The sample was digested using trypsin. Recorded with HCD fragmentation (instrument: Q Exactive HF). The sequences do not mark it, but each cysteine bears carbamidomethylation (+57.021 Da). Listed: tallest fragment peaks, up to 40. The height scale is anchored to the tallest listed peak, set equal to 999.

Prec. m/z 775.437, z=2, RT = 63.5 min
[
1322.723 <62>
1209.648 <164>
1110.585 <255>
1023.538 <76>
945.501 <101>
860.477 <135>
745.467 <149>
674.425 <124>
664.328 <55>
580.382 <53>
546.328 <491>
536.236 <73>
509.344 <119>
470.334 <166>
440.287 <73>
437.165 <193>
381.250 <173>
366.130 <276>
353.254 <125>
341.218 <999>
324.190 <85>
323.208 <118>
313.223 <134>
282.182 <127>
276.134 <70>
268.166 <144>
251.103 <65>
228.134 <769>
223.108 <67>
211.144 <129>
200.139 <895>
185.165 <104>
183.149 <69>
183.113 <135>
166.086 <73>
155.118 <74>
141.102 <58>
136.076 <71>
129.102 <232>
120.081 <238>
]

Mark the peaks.
120.081: imm(F)
136.076: imm(Y)
166.086: y1
183.149: internal-PL-28
200.139: a2
211.144: internal-PL
223.108: internal-SY-28
228.134: b2
251.103: internal-SY
268.166: internal-PLG
313.223: a3
323.208: b3-18
324.190: b3-17
341.218: b3
366.130: internal-SYD
381.250: internal-PLGL
437.165: internal-SYDA
440.287: b4
546.328: y5
674.425: y6
745.467: y7
860.477: y8
1110.585: y10
1209.648: y11
1322.723: y12

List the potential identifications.
#1 NLLVSYDAKPLGLF | 0.99

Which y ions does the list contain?
y1, y5, y6, y7, y8, y10, y11 and y12.

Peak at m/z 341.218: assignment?
m/z 341.218 is identified as b3, representing the first 3 residues (NLL), charge 1+.